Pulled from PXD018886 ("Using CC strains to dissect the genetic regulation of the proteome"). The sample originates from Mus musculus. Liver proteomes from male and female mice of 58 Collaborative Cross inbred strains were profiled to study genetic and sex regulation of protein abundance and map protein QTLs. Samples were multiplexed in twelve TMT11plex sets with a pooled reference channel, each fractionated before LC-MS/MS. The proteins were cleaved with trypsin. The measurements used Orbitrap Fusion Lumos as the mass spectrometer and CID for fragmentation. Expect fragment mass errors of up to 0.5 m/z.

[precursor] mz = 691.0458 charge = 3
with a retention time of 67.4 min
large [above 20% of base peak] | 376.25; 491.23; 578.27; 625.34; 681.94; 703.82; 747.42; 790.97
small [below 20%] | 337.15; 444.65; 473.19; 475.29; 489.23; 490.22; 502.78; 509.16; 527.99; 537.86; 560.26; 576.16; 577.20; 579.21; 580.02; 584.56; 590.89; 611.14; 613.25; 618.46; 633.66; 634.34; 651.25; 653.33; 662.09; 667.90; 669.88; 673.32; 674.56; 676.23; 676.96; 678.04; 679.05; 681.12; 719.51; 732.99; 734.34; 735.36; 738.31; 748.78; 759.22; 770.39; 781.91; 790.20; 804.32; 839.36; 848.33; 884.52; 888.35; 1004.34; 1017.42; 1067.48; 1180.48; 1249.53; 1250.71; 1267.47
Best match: [+229.1629]-VLTSEEEYSLLSDK[+229.1629] (confidence 0.99)
Elemental formula: C86[13C]8H153N17[15N]2O32
Mass error: +0.8 ppm
Measured neutral mass: 2070.116 Da
Order not fixed by the main ion series: V1-E6
Marked peaks:
b11++ 747.42
b10-H2O++ 681.94
b12++ 790.97
y3 578.27
b9-H2O++ 625.34
y2 491.23
y1 376.25
b9++ 634.34
y4-H2O 673.32
b8++ 590.89
b9-H2O 1249.53
b7 1017.42
b7++ 509.16
y3-H2O 560.26
b13++ 848.33
y3 iso1 579.21
y5 804.32
y2-H2O 473.19
b6 888.35
b9-H2O iso1 1250.71
b9 1267.47
y7++ 527.99
b8 1180.48